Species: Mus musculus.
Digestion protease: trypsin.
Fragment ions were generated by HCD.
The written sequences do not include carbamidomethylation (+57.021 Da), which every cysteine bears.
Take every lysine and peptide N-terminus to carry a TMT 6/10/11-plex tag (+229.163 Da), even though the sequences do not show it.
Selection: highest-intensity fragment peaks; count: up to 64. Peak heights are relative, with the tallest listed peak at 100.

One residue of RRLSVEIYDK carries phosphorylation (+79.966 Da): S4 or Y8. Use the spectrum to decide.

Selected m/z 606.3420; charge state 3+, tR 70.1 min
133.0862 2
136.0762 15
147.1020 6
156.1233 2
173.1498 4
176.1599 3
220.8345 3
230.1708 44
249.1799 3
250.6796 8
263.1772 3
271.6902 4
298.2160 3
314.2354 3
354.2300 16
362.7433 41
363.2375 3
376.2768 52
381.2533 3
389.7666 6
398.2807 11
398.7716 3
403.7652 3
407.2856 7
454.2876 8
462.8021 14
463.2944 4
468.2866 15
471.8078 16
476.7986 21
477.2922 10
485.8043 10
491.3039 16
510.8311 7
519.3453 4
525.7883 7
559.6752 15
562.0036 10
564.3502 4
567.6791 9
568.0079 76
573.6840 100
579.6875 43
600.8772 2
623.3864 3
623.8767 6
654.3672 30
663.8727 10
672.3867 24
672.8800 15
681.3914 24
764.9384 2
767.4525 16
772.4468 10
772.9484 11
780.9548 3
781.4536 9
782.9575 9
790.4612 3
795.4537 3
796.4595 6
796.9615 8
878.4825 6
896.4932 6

So it is S4: RRLS[+79.9663]VEIYDK. Evidence: b6++ at 525.7883, y3+ at 654.3672 and y4+ at 767.4525. Fits S4. Does not fit Y8.

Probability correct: 99%
Assigned peaks: y1+ = 376.2768; y2+ = 491.3039; y3+ = 654.3672; y4+ = 767.4525; y5+ = 896.4932; b2++ = 271.6902; b6++ = 525.7883; y5-H2O+ = 878.4825; b2-NH3++ = 263.1772; b4-H3PO4++ = 362.7433; b6-H3PO4++ = 476.7986; b9-H3PO4++ = 672.3867; precursor-H3PO4+++ = 573.6840; imm(Y) = 136.0762; whole tag = 230.1708